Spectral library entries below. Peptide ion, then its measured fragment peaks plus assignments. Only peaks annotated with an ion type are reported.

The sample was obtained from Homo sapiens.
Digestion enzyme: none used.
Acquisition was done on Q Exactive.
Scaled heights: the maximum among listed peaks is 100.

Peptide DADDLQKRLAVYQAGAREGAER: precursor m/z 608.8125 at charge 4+
ion 159.077: 11 (a2)
ion 175.119: 2 (y1)
ion 187.071: 5 (b2)
ion 302.098: 2 (b3)
ion 417.125: 1 (b4)
ion 635.014: 2 (y17+++)
ion 672.708: 1 (y18+++)
ion 711.053: 3 (y19+++)
ion 749.393: 1 (y20+++)
ion 1044.511: 1 (y10)
ion 1207.591: 10 (y11)
ion 1306.653: 4 (y12)
ion 1377.681: 3 (y13)
ion 1490.767: 2 (y14)
ion 1646.873: 3 (y15)
ion 1774.970: 7 (y16)
ion 1884.994: 2 (y17-H2O)
ion 1903.026: 8 (y17)
ion 2016.109: 22 (y18)
ion 2114.122: 2 (y19-NH3)
ion 2131.142: 18 (y19)
ion 2228.147: 11 (y20-H2O)
ion 2246.172: 86 (y20)
ion 2317.184: 19 (y21)
ion 2432.222: 100 (precursor)
Chance of being right: 0.99

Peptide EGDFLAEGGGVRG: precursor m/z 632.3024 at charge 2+
ion 120.081: 35 (immonium F)
ion 233.165: 4 (internal-FL-CO)
ion 261.158: 8 (internal-FL)
ion 284.087: 15 (b3-H2O)
ion 302.098: 16 (b3)
ion 388.232: 4 (y4)
ion 421.171: 7 (a4)
ion 431.158: 10 (b4-H2O)
ion 445.252: 9 (y5)
ion 449.167: 5 (b4)
ion 502.272: 33 (y6)
ion 544.240: 7 (b5-H2O)
ion 702.350: 100 (y8)
ion 815.432: 41 (y9)
ion 962.506: 10 (y10)
Chance of being right: 0.99